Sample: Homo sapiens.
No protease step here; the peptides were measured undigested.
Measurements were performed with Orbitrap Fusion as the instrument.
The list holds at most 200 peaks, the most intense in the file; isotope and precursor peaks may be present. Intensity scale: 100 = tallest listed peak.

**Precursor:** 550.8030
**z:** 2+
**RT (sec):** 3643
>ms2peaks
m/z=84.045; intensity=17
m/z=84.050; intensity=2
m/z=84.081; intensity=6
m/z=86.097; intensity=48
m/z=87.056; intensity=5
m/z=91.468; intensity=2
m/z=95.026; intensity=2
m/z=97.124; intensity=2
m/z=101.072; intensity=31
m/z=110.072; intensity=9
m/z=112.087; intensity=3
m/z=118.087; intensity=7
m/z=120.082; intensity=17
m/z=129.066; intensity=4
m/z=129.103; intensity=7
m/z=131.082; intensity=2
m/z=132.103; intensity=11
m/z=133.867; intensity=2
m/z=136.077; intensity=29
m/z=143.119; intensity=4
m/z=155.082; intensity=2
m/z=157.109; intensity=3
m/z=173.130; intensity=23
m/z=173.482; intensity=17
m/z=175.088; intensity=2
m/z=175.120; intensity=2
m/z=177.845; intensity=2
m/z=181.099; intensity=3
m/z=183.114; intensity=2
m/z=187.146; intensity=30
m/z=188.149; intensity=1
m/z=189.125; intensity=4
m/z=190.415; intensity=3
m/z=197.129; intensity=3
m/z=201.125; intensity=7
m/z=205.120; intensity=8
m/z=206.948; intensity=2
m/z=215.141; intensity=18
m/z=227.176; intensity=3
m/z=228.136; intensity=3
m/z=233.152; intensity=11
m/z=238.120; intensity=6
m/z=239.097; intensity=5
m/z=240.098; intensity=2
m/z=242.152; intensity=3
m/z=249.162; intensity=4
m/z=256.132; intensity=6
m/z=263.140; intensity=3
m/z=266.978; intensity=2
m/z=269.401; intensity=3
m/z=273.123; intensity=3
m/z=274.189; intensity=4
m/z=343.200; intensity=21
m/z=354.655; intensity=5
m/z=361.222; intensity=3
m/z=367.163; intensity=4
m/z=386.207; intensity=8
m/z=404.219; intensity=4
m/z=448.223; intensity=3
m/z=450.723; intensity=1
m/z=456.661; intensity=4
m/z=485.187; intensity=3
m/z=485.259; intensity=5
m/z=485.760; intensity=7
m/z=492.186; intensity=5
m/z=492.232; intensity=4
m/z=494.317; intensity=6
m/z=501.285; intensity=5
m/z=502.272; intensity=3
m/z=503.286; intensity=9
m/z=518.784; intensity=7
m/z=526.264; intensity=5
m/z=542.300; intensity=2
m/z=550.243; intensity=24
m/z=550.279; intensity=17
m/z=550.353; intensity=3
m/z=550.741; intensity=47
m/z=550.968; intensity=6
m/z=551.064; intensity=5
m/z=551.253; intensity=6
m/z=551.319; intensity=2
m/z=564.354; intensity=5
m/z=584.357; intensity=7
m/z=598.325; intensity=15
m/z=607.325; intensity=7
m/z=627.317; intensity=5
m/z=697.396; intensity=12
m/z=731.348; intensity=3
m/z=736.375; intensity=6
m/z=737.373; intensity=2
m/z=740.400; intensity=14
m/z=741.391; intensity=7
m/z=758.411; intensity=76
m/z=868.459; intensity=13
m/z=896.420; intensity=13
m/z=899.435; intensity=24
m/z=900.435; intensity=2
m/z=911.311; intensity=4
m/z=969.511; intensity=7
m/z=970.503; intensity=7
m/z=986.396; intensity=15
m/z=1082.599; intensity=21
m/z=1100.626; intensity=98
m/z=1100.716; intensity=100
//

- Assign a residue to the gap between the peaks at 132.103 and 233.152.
  Delta = 101.049; match: threonine (T) (residue mass 101.048).

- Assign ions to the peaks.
  132.103 [y1 +L], 233.152 [y2 +T], 404.219 [y4 +GN], 503.286 [y5 +V], 758.411 [y8 +PGT], 215.141 [b2 +TL], 343.200 [b3 +Q], 598.325 [b6 +PGT], 697.396 [b7 +V], 868.459 [b9 +GN], 969.511 [b10 +T], 386.207 [y4-H2O], 740.400 [y8-H2O], 741.391 [y8-NH3], 197.129 [b2-H2O], 187.146 [a2], 238.120 [internal PGT-H2O], 256.132 [internal PGT], 273.123 [internal GNT], 526.264 [internal PGTVGN], 84.045 [Q-NH3 immonium], 86.097 [L/I immonium], 87.056 [N immonium], 101.072 [Q immonium], 188.149 [a2 isotope]

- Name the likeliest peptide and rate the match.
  {"TLQPGTVGNTL": "high"}

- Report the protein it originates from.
  Separin (ESPL1, Q14674), residues 1715 to 1725.

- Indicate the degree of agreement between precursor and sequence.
  The error is +3.7 ppm, given a calculated m/z of 550.8009.

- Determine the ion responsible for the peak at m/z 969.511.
  Peak m/z 969.511 -> b10: the first 10 residues (TLQPGTVGNT), charge 1+.